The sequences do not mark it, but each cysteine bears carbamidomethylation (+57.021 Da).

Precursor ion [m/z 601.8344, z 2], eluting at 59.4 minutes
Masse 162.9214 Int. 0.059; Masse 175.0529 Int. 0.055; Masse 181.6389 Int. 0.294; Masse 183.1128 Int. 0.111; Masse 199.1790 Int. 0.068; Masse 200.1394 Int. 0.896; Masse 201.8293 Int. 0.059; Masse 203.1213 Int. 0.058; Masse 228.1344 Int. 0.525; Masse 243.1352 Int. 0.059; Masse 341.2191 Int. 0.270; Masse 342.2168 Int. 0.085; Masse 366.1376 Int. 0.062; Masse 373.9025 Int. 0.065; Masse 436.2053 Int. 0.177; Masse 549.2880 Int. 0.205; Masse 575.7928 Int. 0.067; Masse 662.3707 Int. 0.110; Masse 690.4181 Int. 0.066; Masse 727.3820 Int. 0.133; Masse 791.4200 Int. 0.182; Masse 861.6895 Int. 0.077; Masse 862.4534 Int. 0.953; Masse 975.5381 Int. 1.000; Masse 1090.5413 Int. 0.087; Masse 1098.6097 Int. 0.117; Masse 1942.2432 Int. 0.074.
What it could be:
  NLIAELLSSDK - near certain
Modified residues: none; Monoisotopic mass: 1201.6554 Da; Precursor error: -1.0 ppm; Explained intensity: 74%; Bond coverage: 6 of 10; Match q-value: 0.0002; From protein: V-type proton ATPase subunit H (VMA13, P41807); Protein positions: 98-108; Protein's organism: Saccharomyces cerevisiae; Specificity: one end was not made by the enzyme; Order taken from the database: N1-L2, S8-K11
Fragment assignments:
Masse 162.9214 Int. 0.059 <n/a>; Masse 175.0529 Int. 0.055 <n/a>; Masse 181.6389 Int. 0.294 <n/a>; Masse 183.1128 Int. 0.111 <n/a>; Masse 199.1790 Int. 0.068 <n/a>; Masse 200.1394 Int. 0.896 <a2>; Masse 201.8293 Int. 0.059 <n/a>; Masse 203.1213 Int. 0.058 <n/a>; Masse 228.1344 Int. 0.525 <b2>; Masse 243.1352 Int. 0.059 <int. EL>; Masse 341.2191 Int. 0.270 <b3>; Masse 342.2168 Int. 0.085 <n/a>; Masse 366.1376 Int. 0.062 <n/a>; Masse 373.9025 Int. 0.065 <n/a>; Masse 436.2053 Int. 0.177 <y4>; Masse 549.2880 Int. 0.205 <y5>; Masse 575.7928 Int. 0.067 <n/a>; Masse 662.3707 Int. 0.110 <y6>; Masse 690.4181 Int. 0.066 <n/a>; Masse 727.3820 Int. 0.133 <n/a>; Masse 791.4200 Int. 0.182 <y7>; Masse 861.6895 Int. 0.077 <n/a>; Masse 862.4534 Int. 0.953 <y8>; Masse 975.5381 Int. 1.000 <y9>; Masse 1090.5413 Int. 0.087 <n/a>; Masse 1098.6097 Int. 0.117 <n/a>; Masse 1942.2432 Int. 0.074 <n/a>.

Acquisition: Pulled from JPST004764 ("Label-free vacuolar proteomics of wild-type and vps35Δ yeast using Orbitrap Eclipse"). Organism of origin: Saccharomyces cerevisiae. Vacuole isolation from stationary-phase cells; digestion with the Preomics iST kit; label-free DDA on an Orbitrap Eclipse with FAIMS (-45/-65 V); Proteome Discoverer search against UniProt yeast, 1% FDR. Experimental condition: strain: BY4741; material: isolated vacuoles; genotype: wild type; time: stationary phase. Proteolysis: trypsin. Spectra from Orbitrap Eclipse, fragmentation method HCD.